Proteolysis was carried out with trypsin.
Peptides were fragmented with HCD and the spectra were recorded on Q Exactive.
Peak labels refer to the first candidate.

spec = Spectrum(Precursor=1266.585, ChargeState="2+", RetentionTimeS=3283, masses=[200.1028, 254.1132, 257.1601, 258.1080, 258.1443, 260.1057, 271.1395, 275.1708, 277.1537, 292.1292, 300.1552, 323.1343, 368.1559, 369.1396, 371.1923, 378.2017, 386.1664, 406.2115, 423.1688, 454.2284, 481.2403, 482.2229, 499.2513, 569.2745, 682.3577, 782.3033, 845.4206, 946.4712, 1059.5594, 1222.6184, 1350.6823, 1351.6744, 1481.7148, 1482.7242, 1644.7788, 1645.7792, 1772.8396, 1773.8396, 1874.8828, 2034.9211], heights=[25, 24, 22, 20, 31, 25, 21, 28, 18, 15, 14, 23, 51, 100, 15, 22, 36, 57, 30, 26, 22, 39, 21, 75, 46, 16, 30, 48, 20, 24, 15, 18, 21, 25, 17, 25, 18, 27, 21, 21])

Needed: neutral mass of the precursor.
Neutral mass = 2 × (m/z − 1.00728) = 2531.155 Da.

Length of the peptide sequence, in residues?
Length: 21 residues.

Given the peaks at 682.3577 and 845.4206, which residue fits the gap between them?
With a residue mass of 163.0633, tyrosine (Y) matches the gap of 163.0629.

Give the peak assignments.
y2 275.17 | y3 406.21 | y4 569.27 | y5 682.36 | y6 845.42 | y7 946.47 | y8 1059.56 | y9 1222.62 | y10 1350.68 | y11 1481.71 | y12 1644.78 | y14 1772.84 | b2 200.10 | b3 271.14 | b4 386.17 | b5 499.25 | y2-H2O 257.16 | y2-NH3 258.14 | b3-NH3 254.11 | b4-H2O 368.16 | b4-NH3 369.14 | b5-H2O 481.24 | b5-NH3 482.22 | int AAD 258.11 | int MQ 260.11 | int YI 277.15 | int QY 292.13 | int ADL 300.16 | int AADL 371.19 | int YIT 378.20 | int YMQ 423.17 | y10 isotope 1351.67 | y11 isotope 1482.72 | y12 isotope 1645.78 | y14 isotope 1773.84

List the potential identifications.
QAADLC[Carbamidomethyl]TGAYMQYITYLYMQK (0.99)

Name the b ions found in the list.
b2, b3, b4 and b5.

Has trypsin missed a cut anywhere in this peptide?
No.

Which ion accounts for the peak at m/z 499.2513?
m/z 499.2513 corresponds to b5, i.e. the first 5 residues (QAADL), charge 1+.

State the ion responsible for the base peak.
m/z 369.1396 is assigned as b4-NH3, that is, the first 4 residues (QAAD), charge 1+ after loss of ammonia.